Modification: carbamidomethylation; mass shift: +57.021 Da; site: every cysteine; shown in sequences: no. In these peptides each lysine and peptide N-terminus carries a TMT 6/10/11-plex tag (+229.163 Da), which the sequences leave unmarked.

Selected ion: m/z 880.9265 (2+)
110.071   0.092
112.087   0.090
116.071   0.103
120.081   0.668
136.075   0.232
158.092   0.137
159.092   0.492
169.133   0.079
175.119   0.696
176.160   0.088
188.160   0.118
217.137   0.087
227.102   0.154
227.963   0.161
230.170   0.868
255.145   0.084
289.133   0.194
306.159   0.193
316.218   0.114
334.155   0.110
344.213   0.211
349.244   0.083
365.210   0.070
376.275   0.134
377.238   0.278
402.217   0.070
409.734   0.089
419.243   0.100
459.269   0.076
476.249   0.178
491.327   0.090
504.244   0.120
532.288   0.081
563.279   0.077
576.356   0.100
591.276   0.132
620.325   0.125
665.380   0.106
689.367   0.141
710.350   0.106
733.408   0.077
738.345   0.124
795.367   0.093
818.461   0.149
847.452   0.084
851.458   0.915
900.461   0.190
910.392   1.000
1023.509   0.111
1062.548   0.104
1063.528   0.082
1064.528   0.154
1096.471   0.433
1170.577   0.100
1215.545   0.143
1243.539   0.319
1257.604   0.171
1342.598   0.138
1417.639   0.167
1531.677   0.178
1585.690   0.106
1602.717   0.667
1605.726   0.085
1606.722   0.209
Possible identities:
1. NCSFGDWFVLMR, secure, 99%
Modifications: only the fixed ones | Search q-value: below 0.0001 | From protein: Innexin inx4 (zpg, Q9VRX6) | Protein's organism: Drosophila melanogaster | Observed mass: 1759.838 Da | Residues whose order the peaks leave open: none
Fragment assignments: 175.119 y1; 306.159 y2; 419.243 y3; 665.380 y5; 851.458 y6; 1023.509 y8; 1170.577 y9; 1257.604 y10; 1417.639 y11; 344.213 b1; 504.244 b2; 591.276 b3; 738.345 b4; 795.367 b5; 910.392 b6; 1096.471 b7; 1243.539 b8; 1342.598 b9; 158.092 y1-NH3; 289.133 y2-NH3; 402.217 y3-NH3; 316.218 a1; 476.249 a2; 563.279 a3; 710.350 a4; 1215.545 a8; 334.155 int. WF; 112.087 imm(R-NH3); 120.081 imm(F); 159.092 imm(W); 230.170 cleaved tag

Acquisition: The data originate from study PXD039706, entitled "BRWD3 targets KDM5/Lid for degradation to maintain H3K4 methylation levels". Organism of origin: Drosophila melanogaster. The sample was digested using trypsin. The measurements used Orbitrap Fusion as the mass spectrometer and HCD for fragmentation.